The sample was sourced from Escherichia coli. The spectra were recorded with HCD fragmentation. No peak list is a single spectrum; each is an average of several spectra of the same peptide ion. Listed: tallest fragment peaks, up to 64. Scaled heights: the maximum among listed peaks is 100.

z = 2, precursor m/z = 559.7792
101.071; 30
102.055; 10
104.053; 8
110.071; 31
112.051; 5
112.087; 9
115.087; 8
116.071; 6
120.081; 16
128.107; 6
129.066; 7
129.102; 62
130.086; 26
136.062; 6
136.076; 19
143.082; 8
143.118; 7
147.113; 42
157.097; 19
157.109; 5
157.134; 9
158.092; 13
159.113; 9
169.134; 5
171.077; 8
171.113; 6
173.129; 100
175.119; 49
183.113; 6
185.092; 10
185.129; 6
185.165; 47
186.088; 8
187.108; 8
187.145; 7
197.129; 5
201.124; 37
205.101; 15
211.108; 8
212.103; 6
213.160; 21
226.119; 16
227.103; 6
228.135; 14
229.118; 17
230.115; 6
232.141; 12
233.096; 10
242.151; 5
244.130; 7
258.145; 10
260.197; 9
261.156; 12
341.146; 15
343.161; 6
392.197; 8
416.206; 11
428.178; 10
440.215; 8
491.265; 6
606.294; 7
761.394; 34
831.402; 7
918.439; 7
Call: TVSPQDVMNK
Match confidence: 0.99
Theoretical neutral mass: 1117.5438 Da | Explained intensity: 43% | Bond coverage: 7 of 9 | Protein's organism: Escherichia coli
Assignments:
101.071: Imm-Q
104.053: Imm-M
129.102: y1-18
130.086: y1-17
147.113: y1
173.129: a2
183.113: b2-18
201.124: b2
244.130: y2-17
261.156: y2
341.146: int(PQD)
343.161: int(QDV)
392.197: y3
416.206: y7^2
428.178: int(SPQD)
440.215: int(PQDV)
491.265: y4
606.294: y5
831.402: y7
918.439: y8